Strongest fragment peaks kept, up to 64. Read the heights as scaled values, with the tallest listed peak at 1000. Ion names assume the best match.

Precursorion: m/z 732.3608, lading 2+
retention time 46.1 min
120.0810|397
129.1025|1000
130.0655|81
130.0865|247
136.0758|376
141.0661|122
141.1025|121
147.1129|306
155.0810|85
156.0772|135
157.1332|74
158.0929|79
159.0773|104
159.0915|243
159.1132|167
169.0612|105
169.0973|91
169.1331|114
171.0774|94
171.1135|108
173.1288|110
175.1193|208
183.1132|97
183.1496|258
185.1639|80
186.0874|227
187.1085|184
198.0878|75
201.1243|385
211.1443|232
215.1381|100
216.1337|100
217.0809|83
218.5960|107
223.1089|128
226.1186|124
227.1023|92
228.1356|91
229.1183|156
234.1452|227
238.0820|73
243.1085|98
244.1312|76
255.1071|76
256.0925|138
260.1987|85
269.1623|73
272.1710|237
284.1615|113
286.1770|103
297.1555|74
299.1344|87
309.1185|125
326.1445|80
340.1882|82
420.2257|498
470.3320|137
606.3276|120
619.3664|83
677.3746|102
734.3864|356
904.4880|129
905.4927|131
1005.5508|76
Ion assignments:
147.1129 y1 +K
234.1452 y2 +S
420.2257 y3 +W
606.3276 y5 +SV
734.3864 y7 +GA
904.4880 y9 +GL
1005.5508 y10 +T
186.0874 b2 +AN
243.1085 b3 +G
129.1025 y1-H2O
130.0865 y1-NH3
216.1337 y2-H2O
169.0612 b2-NH3
326.1445 b4-H2O
158.0929 a2
228.1356 internal GLG
159.0915 immonium W
905.4927 y9 isotope
Proposed peptide: ANGTDTGLGASVWSK
Confidence in the match: confident, 99%
PTMs: none
Calculated monoisotopic mass: 1462.7052 Da
Precursor error: +1.2 ppm
Observed mass: 1462.707 Da

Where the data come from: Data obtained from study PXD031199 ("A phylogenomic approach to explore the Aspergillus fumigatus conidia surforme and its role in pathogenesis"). Trypsin shaving of the conidial surface of four Aspergillus species (A. fumigatus, A. fischeri, A. oerlinghausenensis, A. lentulus) in resting and swollen (4 h germinated) conidia. The aim is to find surface proteins unique to A. fumigatus. Three biological replicates per species. Sample conditions: material: conidial surface peptides (trypsin shaving); medium: potato dextrose agar. Digest: trypsin. What were the spectra measured on? Q Exactive HF.